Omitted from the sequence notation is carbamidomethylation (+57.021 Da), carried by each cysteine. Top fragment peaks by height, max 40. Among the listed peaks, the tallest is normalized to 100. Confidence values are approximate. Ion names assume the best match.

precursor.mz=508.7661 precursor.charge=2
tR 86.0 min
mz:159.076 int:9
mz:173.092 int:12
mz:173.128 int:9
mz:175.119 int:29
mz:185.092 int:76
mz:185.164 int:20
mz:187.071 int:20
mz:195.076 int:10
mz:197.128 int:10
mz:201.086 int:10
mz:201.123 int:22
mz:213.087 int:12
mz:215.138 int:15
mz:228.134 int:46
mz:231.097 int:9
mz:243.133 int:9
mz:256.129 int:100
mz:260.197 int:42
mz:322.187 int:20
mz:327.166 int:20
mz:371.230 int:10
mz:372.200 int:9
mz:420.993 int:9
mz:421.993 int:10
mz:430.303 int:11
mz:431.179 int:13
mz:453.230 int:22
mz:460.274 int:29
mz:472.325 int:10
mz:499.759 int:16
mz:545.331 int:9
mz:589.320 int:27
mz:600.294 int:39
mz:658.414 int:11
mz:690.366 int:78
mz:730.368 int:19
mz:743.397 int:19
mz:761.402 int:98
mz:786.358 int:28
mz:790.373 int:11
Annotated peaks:
- internal AT, 173.092
- b2+, 185.092
- internal EA, 201.086
- internal TE-H2O, 213.087
- internal EL-CO, 215.138
- a3+, 228.134
- internal TE, 231.097
- internal EL, 243.133
- b3+, 256.129
- y2+, 260.197
- b4+, 327.166
- y3-H2O+, 371.230
- y7-H2O++, 372.200
- internal TEAE, 431.179
- y4+, 460.274
- precursor-H2O++, 499.759
- y5+, 589.320
- y6+, 690.366
- y7-H2O+, 743.397
- y7+, 761.402
Assignment: [+27.9949]-VGAATEAELK (fairly high, 90%)
Chemical formula: C43H73N11O17
Calculated monoisotopic mass: 1015.5186 Da
Share of listed intensity explained: 66%
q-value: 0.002
Taxon: Aquifex aeolicus
Precursor neutral mass: 1015.518 Da

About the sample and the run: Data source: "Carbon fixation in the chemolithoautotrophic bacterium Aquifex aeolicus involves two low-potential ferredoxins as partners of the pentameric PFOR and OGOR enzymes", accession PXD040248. Sample species: Aquifex aeolicus. Cells lysed, total soluble and membrane proteins solubilised in 5% SDS, trypsin digested on S-Trap micro columns; nano-LC C18 (EASY-spray) on Q Exactive Plus, top-10 data-dependent acquisition, Proteome Discoverer/Sequest search. The sample: strain: VF5; material: cells; medium: SME mineral medium with thiosulfate under H2/CO2; time: late exponential phase; extract: total protein extract (5% SDS), S-Trap digestion. Digestion of the proteins employed trypsin. Fragmented by HCD.